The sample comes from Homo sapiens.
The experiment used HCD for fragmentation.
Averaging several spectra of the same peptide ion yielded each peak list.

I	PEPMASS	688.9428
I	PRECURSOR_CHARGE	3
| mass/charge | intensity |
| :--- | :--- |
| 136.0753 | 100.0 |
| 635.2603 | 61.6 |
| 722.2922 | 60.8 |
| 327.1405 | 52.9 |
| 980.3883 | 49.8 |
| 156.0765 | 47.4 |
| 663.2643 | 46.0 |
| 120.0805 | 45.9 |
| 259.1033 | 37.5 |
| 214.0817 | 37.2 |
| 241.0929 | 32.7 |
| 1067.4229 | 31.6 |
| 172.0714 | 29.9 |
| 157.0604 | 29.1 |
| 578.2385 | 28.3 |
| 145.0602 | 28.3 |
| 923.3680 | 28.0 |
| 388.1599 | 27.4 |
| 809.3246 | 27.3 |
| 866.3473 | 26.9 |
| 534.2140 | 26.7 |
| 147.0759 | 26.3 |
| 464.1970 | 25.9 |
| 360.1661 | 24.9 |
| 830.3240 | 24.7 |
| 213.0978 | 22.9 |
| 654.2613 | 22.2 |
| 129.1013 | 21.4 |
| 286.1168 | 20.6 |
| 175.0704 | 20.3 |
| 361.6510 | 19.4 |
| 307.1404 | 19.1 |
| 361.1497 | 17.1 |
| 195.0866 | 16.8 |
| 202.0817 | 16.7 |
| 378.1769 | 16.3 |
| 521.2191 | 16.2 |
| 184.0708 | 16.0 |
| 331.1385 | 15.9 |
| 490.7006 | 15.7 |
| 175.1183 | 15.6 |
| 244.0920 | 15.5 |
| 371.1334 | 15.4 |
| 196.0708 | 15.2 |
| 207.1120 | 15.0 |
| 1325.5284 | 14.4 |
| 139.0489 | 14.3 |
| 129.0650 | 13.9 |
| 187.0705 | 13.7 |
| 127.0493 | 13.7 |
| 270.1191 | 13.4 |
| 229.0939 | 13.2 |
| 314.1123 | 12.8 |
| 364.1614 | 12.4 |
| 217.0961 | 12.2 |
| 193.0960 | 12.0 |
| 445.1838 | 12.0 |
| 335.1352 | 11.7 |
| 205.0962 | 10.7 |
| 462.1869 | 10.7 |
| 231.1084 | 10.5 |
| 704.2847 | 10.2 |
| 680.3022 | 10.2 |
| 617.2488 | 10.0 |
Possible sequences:
  GGGSFGGGYGGGSSGGGSSGGGHGGGH, probability 0.99
Molecular formula: C81H113N31O34 | Matched intensity: 76% | Bond coverage: 18 of 26 | Species: Homo sapiens
Annotated peaks: {"immonium Y": 136.0753, "y8": 635.2603, "y9": 722.2922, "y4": 327.1405, "y13": 980.3883, "y1": 156.0765, "y18(2+)": 663.2643, "immonium F": 120.0805, "b4": 259.1033, "b4-18": 241.0929, "y14": 1067.4229, "b3": 172.0714, "int(SS-18)": 157.0604, "y7": 578.2385, "int(GS)": 145.0602, "y12": 923.3680, "b5-18": 388.1599, "y10": 809.3246, "y11": 866.3473, "y14(2+)": 534.2140, "int(SS-28)": 147.0759, "y5": 464.1970, "y22(2+)": 830.3240, "y2": 213.0978, "y18-18(2+)": 654.2613, "int(SS)": 175.0704, "y9(2+)": 361.6510, "y2-18": 195.0866, "int(GGS)": 202.0817, "y6": 521.2191, "int(GGS-18)": 184.0708, "y13(2+)": 490.7006, "y18": 1325.5284, "int(GS-18)": 127.0493, "y3": 270.1191, "b6-18": 445.1838, "int(GGGY)": 335.1352, "int(FG)": 205.0962, "y12(2+)": 462.1869, "a4": 231.1084, "y9-18": 704.2847}